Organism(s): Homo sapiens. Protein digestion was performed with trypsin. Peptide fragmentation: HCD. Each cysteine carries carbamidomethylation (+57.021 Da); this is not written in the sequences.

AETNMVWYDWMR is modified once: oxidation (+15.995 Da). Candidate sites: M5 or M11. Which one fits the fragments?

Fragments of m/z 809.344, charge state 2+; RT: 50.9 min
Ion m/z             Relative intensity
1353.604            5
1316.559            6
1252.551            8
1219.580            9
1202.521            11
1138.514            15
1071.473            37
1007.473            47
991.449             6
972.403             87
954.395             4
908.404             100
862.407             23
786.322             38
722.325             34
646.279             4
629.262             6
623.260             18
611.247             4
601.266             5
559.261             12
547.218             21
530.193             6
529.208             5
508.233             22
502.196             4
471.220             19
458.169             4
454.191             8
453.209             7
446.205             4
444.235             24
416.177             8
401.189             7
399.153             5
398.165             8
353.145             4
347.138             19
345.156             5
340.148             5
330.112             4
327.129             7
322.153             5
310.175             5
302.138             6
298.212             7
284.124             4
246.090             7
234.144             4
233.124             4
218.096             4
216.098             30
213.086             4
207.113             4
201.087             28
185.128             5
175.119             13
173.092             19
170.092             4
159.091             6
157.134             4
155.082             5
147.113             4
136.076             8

AETNMVWYDWM[Oxidation]R, modified at M11. Compatible with y5 at 786.322, y6 at 972.403 and y7 at 1071.473: M11. Not compatible: M5.

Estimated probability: 0.99
Identified fragments: y6-CH4SO at 908.404 | y6 at 972.403 | y7-CH4SO at 1007.473 | y5 at 786.322 | y7 at 1071.473 | y5-CH4SO at 722.325 | internal TN at 216.098 | b2 at 201.087 | y3-CH4SO at 444.235 | y3 at 508.233 | b5 at 547.218 | a2 at 173.092 | internal TNM at 347.138 | y4 at 623.260 | y8-CH4SO at 1138.514 | y1 at 175.119 | y4-CH4SO at 559.261 | y8 at 1202.521 | b4 at 416.177 | y9-CH4SO at 1252.551 | imm(Y) at 136.076 | b4-H2O at 398.165 | internal NM at 246.090 | b3 at 302.138 | imm(W) at 159.091 | y9 at 1316.559 | b6-NH3 at 629.262 | b5-NH3 at 530.193 | b5-H2O at 529.208 | y10-CH4SO at 1353.604 | b4-NH3 at 399.153 | y2 at 322.153 | internal NM-CO at 218.096 | b3-H2O at 284.124 | internal TNMV at 446.205 | y6-H2O at 954.395